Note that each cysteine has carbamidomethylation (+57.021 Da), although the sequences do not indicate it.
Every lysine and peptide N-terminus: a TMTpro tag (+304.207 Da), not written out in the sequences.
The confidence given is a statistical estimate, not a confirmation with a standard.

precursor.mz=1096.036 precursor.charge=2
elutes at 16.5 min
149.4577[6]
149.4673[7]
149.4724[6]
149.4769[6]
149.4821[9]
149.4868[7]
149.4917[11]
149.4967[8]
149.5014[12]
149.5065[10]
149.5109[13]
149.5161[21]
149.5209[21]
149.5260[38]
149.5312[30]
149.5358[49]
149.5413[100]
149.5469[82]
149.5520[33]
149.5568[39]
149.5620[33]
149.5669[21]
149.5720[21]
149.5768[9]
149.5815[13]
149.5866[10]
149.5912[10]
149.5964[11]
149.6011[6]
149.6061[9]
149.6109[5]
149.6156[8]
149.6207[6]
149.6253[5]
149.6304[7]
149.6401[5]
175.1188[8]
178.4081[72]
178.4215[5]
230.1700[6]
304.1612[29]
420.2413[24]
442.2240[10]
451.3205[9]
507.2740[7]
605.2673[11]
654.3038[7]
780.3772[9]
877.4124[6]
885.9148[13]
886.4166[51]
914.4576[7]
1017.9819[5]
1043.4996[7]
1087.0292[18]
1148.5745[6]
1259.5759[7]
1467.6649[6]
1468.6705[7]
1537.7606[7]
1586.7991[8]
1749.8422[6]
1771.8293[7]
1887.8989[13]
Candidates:
1. DSPQSLTDESCSEK | 0.90
Chemical formula: C77[13C]14H149N19[15N]4O36S
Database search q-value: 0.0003
Species: Homo sapiens
Residues the ladder does not order: P3-L6, T7-D8, S10-E13
Peak labels:
149.4577[6] <?>
149.4673[7] <?>
149.4724[6] <?>
149.4769[6] <?>
149.4821[9] <?>
149.4868[7] <?>
149.4917[11] <?>
149.4967[8] <?>
149.5014[12] <?>
149.5065[10] <?>
149.5109[13] <?>
149.5161[21] <?>
149.5209[21] <?>
149.5260[38] <?>
149.5312[30] <?>
149.5358[49] <?>
149.5413[100] <?>
149.5469[82] <?>
149.5520[33] <?>
149.5568[39] <?>
149.5620[33] <?>
149.5669[21] <?>
149.5720[21] <?>
149.5768[9] <?>
149.5815[13] <?>
149.5866[10] <?>
149.5912[10] <?>
149.5964[11] <?>
149.6011[6] <?>
149.6061[9] <?>
149.6109[5] <?>
149.6156[8] <?>
149.6207[6] <?>
149.6253[5] <?>
149.6304[7] <?>
149.6401[5] <?>
175.1188[8] <?>
178.4081[72] <?>
178.4215[5] <?>
230.1700[6] <?>
304.1612[29] <?>
420.2413[24] <b1>
442.2240[10] <?>
451.3205[9] <y1>
507.2740[7] <b2>
605.2673[11] <?>
654.3038[7] <?>
780.3772[9] <?>
877.4124[6] <y13-H2O²⁺>
885.9148[13] <?>
886.4166[51] <y13²⁺>
914.4576[7] <y5>
1017.9819[5] <?>
1043.4996[7] <y6>
1087.0292[18] <precursor-H2O²⁺>
1148.5745[6] <b8>
1259.5759[7] <y8>
1467.6649[6] <?>
1468.6705[7] <?>
1537.7606[7] <?>
1586.7991[8] <?>
1749.8422[6] <?>
1771.8293[7] <y13>
1887.8989[13] <?>

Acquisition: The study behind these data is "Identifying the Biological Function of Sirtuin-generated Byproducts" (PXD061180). The sample derives from Homo sapiens. Digested with trypsin. Spectra from Orbitrap Fusion Lumos, fragmentation method HCD.